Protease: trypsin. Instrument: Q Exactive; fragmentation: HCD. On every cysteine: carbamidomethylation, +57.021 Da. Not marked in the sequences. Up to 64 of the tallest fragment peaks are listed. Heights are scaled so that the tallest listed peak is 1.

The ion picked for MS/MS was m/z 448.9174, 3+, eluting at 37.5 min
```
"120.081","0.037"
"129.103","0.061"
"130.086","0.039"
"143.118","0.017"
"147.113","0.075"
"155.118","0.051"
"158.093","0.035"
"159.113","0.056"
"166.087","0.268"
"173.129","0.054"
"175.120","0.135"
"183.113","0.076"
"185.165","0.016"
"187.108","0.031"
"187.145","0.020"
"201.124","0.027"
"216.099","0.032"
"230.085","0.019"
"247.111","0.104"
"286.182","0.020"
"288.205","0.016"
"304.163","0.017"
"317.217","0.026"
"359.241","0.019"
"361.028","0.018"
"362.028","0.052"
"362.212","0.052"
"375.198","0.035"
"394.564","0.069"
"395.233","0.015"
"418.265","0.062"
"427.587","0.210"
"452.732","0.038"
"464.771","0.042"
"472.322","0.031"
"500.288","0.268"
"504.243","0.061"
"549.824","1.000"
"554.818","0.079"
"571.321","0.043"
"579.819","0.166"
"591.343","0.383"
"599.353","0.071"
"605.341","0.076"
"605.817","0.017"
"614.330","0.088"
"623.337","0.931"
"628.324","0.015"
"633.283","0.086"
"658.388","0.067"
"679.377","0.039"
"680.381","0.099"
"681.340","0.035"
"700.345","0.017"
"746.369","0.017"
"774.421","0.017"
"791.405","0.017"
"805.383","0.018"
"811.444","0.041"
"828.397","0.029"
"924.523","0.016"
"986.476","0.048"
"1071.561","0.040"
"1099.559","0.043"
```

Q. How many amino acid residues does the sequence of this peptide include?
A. It has 12 residues.

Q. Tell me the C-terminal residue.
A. Arginine, i.e. R.

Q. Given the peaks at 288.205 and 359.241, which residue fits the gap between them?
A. The two peaks differ by 71.036; this matches alanine (A), residue mass 71.037.

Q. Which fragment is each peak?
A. y10++ = 549.824; y11++ = 623.337; y11-CH4SO++ = 591.343; y9++ = 500.288; parent-CH4SO+++ = 427.587; y1+ = 175.120; b2+ = 247.111; b7-CH4SO+ = 680.381; y11-H2O++ = 614.330; b2-CH4SO+ = 183.113; y6+ = 658.388; y8++ = 464.771; y1-NH3+ = 158.093; y4+ = 472.322; y3+ = 359.241; y2+ = 288.205

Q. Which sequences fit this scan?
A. VM(ox)VANRGEIAIR (very high, 99%)

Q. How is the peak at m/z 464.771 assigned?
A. m/z 464.771 represents y8++, namely the last 8 residues (NRGEIAIR), charge 2+.

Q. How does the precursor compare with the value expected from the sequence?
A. Error -3.0 ppm vs. calculated m/z 448.9187.

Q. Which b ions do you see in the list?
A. b2.

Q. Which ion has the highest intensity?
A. Peak m/z 549.824 -> y10++: the last 10 residues (VANRGEIAIR), charge 2+.